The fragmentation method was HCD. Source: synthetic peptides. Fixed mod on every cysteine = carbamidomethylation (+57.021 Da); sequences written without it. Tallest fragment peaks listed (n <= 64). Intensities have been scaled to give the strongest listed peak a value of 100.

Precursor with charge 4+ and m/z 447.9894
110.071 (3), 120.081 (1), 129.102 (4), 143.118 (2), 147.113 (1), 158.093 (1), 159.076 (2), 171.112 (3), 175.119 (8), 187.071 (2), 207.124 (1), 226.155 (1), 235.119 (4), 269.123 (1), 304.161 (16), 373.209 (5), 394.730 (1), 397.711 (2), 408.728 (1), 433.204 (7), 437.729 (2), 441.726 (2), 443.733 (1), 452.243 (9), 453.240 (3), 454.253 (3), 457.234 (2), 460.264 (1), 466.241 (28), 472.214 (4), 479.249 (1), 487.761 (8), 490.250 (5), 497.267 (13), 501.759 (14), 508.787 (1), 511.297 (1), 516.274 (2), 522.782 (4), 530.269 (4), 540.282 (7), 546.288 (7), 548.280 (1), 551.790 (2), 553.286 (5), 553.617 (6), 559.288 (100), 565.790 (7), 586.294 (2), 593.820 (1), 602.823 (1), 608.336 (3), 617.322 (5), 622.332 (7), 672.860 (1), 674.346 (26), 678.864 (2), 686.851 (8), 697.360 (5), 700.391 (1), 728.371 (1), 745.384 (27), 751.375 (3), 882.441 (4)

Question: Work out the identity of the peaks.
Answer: [(175.119, "y1"), (304.161, "y2"), (433.204, "y3"), (546.288, "y4"), (617.322, "y5"), (674.346, "y6"), (745.384, "y7"), (882.441, "y8"), (441.726, "y8²⁺"), (490.250, "y9²⁺"), (602.823, "y11²⁺"), (497.267, "y13³⁺"), (540.282, "y14³⁺"), (559.288, "y15³⁺"), (171.112, "b2"), (454.253, "b8²⁺"), (522.782, "b9²⁺"), (622.332, "b12²⁺"), (158.093, "y1-NH3"), (593.820, "y11-H2O²⁺"), (143.118, "a2"), (443.733, "precursor-NH3⁴⁺"), (159.076, "int(GE-CO)"), (187.071, "int(GE)"), (207.124, "int(PH-CO)"), (226.155, "int(PK)"), (235.119, "int(PH)"), (460.264, "int(PKPH)"), (472.214, "int(GEER)"), (511.297, "int(ERPK)"), (110.071, "immonium H")]

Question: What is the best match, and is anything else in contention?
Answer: {"LGEERPKPHAGALEER": "99%"}

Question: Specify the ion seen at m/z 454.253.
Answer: The ion b8²⁺ gives the peak at m/z 454.253; it corresponds to the first 8 residues (LGEERPKP), charge 2+.

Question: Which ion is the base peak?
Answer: Ion y15³⁺ is the peak at m/z 559.288: the last 15 residues (GEERPKPHAGALEER), charge 3+.

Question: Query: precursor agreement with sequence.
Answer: theoretical_mz=447.9892; error=+0.4 ppm.